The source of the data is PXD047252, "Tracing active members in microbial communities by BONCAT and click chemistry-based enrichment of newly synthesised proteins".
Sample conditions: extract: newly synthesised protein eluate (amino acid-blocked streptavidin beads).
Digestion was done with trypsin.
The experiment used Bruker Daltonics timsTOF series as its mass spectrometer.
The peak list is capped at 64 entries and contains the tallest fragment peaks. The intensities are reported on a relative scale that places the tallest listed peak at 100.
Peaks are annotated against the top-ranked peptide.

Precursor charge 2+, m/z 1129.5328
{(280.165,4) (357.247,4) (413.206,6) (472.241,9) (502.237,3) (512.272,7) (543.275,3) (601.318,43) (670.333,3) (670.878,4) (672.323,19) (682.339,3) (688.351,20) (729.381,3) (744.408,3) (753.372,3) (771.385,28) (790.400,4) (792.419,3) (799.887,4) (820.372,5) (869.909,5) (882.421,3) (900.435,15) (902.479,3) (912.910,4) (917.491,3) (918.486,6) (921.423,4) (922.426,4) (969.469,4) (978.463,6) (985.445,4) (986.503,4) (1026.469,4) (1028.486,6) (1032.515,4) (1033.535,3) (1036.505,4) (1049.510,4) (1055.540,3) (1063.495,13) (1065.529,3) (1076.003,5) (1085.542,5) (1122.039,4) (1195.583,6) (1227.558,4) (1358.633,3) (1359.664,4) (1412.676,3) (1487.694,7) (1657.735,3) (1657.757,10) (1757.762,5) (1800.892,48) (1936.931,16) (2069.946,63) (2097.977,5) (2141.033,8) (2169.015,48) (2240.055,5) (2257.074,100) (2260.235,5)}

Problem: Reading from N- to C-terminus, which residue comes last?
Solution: A, that is, alanine.

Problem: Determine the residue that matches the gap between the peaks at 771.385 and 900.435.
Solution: Gap: 129.050 | Match: glutamate (E) | Residue mass: 129.043

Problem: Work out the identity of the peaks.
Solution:
- b5, 472.241
- internal PSIDV, 512.272
- b6, 543.275
- y6, 601.318
- y7-H2O, 670.333
- b7, 672.323
- y7, 688.351
- b8-H2O, 753.372
- b8, 771.385
- b15-H2O++, 820.372
- b9-H2O, 882.421
- b9, 900.435
- b17-NH3++, 912.910
- y9, 917.491
- b17++, 921.423
- y18-NH3++, 985.445
- b19-H2O++, 1026.469
- y10, 1032.515
- b10, 1063.495
- b20-H2O++, 1076.003
- y11, 1195.583
- y12, 1358.633
- y13, 1487.694
- b15, 1657.757
- b18-H2O, 1936.931
- b19, 2069.946
- a20, 2141.033
- b20, 2169.015

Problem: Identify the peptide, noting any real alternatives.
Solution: SALAEAEVEYYDKTSPSIDVA
How sure: confident